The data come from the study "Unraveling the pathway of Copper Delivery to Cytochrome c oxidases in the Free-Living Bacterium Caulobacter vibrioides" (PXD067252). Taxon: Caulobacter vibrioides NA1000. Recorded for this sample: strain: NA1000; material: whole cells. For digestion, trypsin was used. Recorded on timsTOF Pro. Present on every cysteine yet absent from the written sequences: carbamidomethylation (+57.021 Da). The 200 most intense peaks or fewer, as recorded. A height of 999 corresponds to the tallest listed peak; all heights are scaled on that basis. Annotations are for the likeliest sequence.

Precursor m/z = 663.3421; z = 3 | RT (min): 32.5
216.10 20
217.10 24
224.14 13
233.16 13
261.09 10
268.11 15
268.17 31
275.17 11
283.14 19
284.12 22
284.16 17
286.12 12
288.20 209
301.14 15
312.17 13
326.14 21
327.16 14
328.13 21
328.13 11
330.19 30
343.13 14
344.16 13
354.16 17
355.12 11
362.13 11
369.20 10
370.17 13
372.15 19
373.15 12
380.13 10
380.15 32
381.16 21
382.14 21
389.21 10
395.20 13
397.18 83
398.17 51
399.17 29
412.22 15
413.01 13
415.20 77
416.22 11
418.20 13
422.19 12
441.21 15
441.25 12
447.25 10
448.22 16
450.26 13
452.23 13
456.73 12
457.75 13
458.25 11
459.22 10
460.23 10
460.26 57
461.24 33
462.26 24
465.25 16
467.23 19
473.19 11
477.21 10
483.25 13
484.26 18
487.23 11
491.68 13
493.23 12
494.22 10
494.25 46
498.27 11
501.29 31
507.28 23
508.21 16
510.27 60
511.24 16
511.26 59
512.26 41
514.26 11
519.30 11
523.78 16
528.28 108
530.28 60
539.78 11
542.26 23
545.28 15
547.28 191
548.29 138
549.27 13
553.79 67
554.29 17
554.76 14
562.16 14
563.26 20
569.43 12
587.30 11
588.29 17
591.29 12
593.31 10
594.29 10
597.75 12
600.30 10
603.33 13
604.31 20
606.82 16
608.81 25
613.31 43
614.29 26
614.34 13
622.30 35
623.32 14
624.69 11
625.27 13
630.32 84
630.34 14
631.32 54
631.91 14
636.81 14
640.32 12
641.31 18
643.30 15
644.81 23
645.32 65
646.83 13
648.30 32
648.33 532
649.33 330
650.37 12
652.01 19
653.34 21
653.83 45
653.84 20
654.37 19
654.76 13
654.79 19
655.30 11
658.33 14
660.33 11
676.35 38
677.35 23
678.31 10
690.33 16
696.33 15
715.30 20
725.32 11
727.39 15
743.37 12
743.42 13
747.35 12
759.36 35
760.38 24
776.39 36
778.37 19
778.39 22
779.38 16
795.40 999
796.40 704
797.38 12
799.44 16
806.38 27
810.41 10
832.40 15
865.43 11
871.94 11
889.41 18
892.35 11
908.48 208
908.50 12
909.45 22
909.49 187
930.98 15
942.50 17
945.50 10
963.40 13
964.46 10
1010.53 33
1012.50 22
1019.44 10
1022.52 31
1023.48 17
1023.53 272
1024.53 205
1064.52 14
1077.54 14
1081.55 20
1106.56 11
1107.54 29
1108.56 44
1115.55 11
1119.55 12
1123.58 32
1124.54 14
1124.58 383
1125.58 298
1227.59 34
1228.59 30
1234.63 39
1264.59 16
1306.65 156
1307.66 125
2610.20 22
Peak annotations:
  519.30 y_5
  1023.53 y_9
  909.45 y_18^2+
  268.17 b_3
  511.26 b_5
  696.33 b_8
  795.40 b_9
  908.48 b_10
  501.29 y_5-H2O
  494.22 b_5-NH3
  778.37 b_9-NH3
  1077.54 b_12-NH3
  398.17 internal-PDQG
  399.17 internal-PDQG 13C
  512.26 b_5 13C
  796.40 b_9 13C
  909.49 b_10 13C
  1024.53 y_9 13C
Suggested sequence: AVPDQGGAVIGELFDTAATR
How sure: 90%
Chemical formula: C86H138N24O30
Backbone bonds with an ion: 8 of 19
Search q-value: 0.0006
From protein: Asparagine synthetase C-terminal domain protein (CCNA_02794, A0A0H3CA04)
Residues: 55-74
Precursor neutral mass: 1987.004 Da
Likely co-fragmented peptide: AQTNIFTSGDIR (2+), giving y_2 288.20, b_4 415.20, y_4 460.26, b_5 528.28, y_5 547.28, y_6 648.33, y_10 1123.58